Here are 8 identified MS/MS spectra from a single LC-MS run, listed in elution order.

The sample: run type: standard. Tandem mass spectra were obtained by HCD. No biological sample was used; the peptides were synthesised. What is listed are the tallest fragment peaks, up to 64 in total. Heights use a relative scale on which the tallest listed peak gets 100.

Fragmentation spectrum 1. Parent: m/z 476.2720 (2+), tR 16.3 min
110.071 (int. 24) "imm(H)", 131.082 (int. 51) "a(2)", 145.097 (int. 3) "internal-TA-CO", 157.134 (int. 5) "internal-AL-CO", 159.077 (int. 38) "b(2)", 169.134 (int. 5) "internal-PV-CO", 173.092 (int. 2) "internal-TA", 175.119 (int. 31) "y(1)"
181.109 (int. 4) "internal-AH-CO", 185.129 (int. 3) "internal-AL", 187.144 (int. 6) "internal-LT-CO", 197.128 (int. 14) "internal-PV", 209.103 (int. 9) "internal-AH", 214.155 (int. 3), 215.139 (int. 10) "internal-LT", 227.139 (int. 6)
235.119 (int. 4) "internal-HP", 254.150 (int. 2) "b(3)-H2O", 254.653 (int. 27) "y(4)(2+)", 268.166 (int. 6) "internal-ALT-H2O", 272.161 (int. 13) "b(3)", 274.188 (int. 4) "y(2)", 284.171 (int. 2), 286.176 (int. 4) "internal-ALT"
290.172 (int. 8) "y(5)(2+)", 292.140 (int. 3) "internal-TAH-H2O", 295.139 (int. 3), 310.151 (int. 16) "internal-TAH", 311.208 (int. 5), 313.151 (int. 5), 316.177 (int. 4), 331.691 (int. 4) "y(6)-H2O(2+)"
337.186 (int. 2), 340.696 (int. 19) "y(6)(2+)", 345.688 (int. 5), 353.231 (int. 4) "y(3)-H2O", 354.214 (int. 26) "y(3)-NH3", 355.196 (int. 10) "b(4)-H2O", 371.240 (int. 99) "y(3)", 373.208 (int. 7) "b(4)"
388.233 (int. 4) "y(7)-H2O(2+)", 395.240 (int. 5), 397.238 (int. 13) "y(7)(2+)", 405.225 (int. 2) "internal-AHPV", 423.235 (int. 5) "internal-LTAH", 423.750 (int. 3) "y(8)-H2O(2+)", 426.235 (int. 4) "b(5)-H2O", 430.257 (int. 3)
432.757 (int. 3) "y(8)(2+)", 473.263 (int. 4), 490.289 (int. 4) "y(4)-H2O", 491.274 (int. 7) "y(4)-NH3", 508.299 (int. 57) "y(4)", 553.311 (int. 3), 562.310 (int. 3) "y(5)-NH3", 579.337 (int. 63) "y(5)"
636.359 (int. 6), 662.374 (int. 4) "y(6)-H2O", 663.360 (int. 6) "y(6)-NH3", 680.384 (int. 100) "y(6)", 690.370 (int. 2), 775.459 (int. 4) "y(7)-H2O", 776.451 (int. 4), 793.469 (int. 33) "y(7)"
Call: SALTAHPVR - near certain, 99%
PTMs: none
Chemical formula: C41H70N14O12
Explained intensity: 93%
Bonds covered: 8 of 8
Observed mass: 950.529 Da
Order not shown by the fragments: none

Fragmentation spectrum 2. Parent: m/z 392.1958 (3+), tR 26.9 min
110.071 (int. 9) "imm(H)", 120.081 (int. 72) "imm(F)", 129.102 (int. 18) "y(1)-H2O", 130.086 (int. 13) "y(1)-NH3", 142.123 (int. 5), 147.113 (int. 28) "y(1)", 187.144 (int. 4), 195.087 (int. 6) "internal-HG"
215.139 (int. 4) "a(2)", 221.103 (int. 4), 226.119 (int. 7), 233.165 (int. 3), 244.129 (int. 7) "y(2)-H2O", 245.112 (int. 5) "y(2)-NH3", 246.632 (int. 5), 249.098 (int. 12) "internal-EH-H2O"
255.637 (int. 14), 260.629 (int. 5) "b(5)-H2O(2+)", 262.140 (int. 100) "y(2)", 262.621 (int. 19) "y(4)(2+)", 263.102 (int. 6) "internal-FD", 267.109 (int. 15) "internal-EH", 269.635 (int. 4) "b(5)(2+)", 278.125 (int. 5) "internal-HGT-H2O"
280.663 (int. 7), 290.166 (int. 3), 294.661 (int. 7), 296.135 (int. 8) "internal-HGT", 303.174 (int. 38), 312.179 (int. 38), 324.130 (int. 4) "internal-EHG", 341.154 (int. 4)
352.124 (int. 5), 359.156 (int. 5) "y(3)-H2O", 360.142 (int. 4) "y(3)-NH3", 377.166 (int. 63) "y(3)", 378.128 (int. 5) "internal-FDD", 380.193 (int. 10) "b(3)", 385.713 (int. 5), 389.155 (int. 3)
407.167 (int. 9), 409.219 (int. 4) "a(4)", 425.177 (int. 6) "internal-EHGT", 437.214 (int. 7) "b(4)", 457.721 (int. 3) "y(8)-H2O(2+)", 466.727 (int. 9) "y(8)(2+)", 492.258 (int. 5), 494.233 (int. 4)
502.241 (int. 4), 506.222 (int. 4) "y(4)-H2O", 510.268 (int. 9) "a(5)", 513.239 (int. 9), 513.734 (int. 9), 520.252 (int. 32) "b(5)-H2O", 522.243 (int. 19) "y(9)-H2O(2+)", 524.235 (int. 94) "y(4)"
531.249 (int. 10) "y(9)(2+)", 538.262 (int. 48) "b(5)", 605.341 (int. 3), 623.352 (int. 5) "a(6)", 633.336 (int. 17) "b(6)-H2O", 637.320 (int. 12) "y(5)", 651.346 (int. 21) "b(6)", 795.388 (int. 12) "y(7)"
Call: LEHGTLFDDK - near certain, 99%
PTMs: none
Chemical formula: C52H79N13O18
Explained intensity: 79%
Bonds covered: 9 of 9
Observed mass: 1173.566 Da
Order not shown by the fragments: none

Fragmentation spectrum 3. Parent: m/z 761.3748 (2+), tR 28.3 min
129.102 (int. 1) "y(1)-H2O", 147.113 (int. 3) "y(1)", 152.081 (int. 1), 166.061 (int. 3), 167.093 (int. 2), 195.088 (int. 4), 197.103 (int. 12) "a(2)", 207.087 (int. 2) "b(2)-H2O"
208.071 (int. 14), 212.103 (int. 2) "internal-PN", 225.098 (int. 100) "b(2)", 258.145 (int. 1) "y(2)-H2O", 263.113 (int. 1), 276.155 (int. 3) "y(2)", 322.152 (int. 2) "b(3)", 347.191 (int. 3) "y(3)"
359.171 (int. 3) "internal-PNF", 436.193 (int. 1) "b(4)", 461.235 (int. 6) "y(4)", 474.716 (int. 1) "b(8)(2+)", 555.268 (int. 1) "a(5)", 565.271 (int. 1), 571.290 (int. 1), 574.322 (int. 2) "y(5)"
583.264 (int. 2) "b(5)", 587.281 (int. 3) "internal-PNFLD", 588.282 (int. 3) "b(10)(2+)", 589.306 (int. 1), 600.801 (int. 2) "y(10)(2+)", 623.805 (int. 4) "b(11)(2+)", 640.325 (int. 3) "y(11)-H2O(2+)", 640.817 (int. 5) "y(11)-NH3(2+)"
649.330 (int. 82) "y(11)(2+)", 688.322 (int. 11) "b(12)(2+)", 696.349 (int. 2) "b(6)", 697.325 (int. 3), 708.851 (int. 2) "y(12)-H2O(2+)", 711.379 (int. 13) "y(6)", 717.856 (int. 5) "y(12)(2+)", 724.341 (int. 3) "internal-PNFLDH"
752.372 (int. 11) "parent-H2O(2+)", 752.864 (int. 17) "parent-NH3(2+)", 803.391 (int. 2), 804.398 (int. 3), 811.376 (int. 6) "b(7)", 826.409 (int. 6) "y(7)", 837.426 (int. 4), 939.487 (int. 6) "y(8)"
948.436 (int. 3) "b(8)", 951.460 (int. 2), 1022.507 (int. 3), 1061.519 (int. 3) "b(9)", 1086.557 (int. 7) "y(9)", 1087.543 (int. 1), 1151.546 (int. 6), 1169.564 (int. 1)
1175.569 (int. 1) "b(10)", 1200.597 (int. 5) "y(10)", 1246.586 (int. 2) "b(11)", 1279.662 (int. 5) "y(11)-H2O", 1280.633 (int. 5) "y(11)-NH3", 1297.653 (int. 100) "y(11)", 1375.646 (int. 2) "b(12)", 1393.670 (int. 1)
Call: SHPNFLDHINAEK - near certain, 99%
PTMs: none
Chemical formula: C67H100N20O21
Explained intensity: 89%
Bonds covered: 12 of 12
Observed mass: 1520.735 Da
Order not shown by the fragments: none

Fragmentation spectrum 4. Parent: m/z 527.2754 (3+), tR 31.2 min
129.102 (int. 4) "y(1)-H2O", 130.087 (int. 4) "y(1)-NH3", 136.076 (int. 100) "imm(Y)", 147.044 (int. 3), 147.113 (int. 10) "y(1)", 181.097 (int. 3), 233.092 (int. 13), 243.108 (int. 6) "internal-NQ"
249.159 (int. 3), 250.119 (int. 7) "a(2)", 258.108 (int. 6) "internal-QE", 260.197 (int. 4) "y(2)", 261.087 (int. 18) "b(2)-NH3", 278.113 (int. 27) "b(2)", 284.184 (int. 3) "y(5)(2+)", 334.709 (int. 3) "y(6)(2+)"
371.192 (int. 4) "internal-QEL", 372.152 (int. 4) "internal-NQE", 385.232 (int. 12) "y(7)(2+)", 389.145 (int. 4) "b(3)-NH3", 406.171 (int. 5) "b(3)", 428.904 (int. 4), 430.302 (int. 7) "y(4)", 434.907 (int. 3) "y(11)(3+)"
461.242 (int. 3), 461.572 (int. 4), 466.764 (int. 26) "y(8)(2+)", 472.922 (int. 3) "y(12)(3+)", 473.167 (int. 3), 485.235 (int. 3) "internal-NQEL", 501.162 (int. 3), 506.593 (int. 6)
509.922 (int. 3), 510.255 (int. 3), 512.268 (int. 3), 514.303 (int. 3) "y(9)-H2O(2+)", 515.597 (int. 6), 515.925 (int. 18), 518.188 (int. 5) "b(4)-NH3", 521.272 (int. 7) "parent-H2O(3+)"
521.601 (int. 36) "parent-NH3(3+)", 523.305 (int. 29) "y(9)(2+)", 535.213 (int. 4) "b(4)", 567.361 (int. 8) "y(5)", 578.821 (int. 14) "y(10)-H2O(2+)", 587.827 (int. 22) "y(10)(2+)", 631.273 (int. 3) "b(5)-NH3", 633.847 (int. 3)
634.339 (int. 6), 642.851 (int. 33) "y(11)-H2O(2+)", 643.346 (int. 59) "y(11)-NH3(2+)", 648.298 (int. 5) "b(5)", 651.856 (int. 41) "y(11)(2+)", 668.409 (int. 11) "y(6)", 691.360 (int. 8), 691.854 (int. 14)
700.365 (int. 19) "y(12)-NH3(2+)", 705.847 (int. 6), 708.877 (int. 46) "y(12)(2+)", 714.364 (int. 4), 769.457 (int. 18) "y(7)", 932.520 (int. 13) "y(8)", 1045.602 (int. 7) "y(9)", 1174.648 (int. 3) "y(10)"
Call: YNQELYTTHGLIK - near certain, 99%
PTMs: none
Chemical formula: C72H110N18O22
Explained intensity: 85%
Bonds covered: 11 of 12
Observed mass: 1578.804 Da
Order not shown by the fragments: G10-L11

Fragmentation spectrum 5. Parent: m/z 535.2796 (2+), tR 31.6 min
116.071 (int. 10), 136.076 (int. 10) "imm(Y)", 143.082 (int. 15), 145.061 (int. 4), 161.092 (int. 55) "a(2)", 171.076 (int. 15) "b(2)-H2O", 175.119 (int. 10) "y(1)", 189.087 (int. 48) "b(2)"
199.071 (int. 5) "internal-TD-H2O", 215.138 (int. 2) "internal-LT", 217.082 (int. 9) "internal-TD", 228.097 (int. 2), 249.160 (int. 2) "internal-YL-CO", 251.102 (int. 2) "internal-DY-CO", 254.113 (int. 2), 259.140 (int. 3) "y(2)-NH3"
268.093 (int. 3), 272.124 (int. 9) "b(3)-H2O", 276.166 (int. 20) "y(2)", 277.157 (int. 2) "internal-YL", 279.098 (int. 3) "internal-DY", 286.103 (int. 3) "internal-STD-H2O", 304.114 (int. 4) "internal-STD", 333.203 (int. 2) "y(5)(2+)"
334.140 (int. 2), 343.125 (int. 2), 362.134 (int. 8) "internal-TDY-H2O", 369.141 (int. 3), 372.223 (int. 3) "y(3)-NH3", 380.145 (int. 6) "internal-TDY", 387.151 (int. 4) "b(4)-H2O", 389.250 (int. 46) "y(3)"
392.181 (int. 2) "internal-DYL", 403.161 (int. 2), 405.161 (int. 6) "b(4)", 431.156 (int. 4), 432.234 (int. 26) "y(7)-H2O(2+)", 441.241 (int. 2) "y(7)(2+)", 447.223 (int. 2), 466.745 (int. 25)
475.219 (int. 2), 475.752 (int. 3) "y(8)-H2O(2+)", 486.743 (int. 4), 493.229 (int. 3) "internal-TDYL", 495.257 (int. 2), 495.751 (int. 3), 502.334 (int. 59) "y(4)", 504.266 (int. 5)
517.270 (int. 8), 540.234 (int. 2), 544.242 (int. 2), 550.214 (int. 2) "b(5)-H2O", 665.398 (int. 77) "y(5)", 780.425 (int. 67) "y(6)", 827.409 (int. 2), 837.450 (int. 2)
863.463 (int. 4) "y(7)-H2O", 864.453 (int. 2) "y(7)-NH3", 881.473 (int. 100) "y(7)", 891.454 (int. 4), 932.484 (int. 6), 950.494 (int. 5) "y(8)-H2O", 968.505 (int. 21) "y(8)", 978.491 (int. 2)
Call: TSTDYLLTR - near certain, 99%
PTMs: none
Chemical formula: C46H76N12O17
Explained intensity: 85%
Bonds covered: 8 of 8
Observed mass: 1068.545 Da
Order not shown by the fragments: none

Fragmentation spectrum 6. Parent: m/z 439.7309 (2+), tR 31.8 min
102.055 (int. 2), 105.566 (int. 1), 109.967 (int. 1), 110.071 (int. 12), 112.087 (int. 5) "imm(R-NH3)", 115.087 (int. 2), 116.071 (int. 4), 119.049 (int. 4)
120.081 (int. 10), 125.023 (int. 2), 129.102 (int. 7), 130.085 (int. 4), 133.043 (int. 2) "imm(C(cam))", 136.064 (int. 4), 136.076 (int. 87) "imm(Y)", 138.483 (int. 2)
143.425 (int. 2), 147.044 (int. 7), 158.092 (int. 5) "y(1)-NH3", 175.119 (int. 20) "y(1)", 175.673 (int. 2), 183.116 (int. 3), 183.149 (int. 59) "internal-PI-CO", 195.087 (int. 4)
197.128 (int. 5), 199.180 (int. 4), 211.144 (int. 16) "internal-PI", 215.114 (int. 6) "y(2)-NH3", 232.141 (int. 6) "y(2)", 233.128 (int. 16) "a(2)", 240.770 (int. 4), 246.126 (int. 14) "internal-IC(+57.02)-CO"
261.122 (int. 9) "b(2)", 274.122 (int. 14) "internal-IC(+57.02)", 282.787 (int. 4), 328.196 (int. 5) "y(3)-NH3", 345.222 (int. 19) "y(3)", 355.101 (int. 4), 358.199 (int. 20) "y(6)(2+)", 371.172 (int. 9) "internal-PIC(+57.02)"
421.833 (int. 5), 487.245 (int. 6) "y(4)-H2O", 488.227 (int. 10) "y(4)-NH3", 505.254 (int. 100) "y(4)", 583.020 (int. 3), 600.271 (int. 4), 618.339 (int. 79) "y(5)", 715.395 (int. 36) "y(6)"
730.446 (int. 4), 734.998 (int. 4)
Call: YPIC(+57.02)LGR - near certain, 99%
PTMs: carbamidomethylation on C4
Chemical formula: C39H63N11O10S
Explained intensity: 83%
Bonds covered: 6 of 6
Observed mass: 877.447 Da
Order not shown by the fragments: none

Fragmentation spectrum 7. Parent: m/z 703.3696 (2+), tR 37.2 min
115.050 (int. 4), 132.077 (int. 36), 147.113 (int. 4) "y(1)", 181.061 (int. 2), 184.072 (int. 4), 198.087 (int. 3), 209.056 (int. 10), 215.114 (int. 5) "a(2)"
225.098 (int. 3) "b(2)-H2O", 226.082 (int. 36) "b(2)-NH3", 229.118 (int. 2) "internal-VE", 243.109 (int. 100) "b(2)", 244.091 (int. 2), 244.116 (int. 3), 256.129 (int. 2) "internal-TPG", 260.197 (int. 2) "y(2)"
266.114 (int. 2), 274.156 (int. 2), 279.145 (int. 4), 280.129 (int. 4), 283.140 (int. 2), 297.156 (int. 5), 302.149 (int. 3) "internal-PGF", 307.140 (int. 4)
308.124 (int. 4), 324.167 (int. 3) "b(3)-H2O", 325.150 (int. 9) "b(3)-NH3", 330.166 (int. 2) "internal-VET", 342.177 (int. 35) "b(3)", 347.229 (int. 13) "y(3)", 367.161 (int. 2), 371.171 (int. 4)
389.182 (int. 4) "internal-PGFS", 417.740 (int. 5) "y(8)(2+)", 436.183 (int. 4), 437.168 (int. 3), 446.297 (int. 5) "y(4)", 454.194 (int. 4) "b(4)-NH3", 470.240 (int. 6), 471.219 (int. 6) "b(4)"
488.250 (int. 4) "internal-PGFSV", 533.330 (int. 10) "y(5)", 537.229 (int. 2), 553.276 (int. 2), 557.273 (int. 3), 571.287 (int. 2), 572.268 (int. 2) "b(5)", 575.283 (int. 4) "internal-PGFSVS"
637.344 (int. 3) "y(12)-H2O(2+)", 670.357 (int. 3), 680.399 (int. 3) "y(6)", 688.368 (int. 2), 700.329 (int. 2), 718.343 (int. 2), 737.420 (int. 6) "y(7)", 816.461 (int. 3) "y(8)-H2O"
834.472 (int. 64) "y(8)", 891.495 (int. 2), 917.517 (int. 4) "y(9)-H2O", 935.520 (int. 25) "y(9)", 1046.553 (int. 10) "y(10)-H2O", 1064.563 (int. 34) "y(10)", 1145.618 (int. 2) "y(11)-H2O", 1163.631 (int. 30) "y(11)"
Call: NQVETPGFSVSIK - near certain, 99%
PTMs: none
Chemical formula: C62H100N16O21
Explained intensity: 78%
Bonds covered: 11 of 12
Observed mass: 1404.725 Da
Order not shown by the fragments: N1-Q2

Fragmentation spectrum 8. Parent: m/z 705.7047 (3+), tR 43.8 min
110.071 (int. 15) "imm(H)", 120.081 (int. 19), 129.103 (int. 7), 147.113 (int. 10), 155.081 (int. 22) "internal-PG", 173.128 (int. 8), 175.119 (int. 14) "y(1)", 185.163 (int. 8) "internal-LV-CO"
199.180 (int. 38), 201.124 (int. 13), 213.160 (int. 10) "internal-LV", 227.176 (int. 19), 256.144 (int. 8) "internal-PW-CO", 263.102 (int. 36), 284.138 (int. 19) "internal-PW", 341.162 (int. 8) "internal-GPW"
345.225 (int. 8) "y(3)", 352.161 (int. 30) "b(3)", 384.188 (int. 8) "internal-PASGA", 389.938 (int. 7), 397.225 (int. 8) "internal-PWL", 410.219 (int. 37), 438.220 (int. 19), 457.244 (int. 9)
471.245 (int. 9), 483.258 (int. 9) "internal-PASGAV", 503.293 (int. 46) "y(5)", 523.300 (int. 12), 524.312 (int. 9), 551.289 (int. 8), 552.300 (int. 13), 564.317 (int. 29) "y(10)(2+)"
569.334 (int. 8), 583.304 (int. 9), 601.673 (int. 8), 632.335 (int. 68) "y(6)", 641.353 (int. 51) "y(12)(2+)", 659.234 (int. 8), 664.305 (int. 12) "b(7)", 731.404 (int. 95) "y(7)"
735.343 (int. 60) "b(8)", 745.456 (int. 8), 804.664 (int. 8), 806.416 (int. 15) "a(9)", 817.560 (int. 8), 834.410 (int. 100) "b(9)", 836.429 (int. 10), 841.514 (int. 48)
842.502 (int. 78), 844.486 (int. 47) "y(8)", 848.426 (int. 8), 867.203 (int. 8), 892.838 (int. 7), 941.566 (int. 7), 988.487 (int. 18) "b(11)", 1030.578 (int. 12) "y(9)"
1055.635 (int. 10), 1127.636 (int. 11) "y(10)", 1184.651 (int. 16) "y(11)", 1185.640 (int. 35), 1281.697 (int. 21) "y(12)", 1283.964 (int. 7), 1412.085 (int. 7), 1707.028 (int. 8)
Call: DVHPASGAVPGPWLVEGTAVR - near certain, 99%
PTMs: none
Chemical formula: C95H147N27O28
Explained intensity: 58%
Bonds covered: 13 of 20
Observed mass: 2114.092 Da
Order not shown by the fragments: D1-H3, P4-G7, G17-T18, A19-V20